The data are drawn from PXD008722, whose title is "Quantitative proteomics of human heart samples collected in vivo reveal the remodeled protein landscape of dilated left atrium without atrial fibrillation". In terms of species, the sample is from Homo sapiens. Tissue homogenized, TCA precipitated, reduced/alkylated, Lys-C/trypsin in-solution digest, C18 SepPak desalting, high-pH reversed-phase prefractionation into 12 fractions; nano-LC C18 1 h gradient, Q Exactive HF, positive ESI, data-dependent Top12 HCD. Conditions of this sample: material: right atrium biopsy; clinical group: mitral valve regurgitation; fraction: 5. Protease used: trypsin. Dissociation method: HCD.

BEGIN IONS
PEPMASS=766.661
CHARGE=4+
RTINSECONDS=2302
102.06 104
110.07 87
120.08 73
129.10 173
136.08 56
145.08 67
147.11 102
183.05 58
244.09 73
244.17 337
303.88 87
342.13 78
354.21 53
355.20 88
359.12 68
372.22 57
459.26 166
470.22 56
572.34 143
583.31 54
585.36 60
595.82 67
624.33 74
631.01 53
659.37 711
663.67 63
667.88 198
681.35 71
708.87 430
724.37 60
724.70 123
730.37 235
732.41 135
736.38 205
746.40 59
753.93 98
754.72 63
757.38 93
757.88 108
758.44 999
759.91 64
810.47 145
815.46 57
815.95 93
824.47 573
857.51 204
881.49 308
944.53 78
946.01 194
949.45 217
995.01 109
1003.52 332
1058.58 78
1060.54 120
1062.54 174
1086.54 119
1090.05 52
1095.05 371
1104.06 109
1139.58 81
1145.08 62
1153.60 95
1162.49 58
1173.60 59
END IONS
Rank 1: QKNRPNRLIVDEAINEDNSVVSLSQPK [almost certain]
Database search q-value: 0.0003
Source protein: Transitional endoplasmic reticulum ATPase (VCP, P55072)
Location: 19-45
Taxon: Homo sapiens
Annotated peaks: 758.44: y7 | 659.37: y6 | 824.47: b14 2+ | 1095.05: b19-H2O 2+ | 244.17: y2 | 1003.52: b17 2+ | 881.49: b15 2+ | 736.38: b19 3+ | 857.51: y8 | 667.88: b11 2+ | 946.01: b16 2+ | 129.10: y1-H2O | 459.26: y4 | 572.34: y5 | 732.41: b12 2+ | 1060.54: b18 2+ | 995.01: b17-NH3 2+ | 1104.06: b19 2+ | 102.06: imm. E | 147.11: y1 | 1153.60: b20 2+ | 815.95: b14-NH3 2+ | 355.20: y3-NH3 | 1058.58: y10 | 944.53: y9 | 244.09: int. NE | 120.08: b2-H2O 2+ | 359.12: int. NED | 1145.08: b20-NH3 2+ | 1173.60: y11 | 815.46: b14-H2O 2+ | 372.22: y3 | 354.21: y3-H2O | 631.01: b16 3+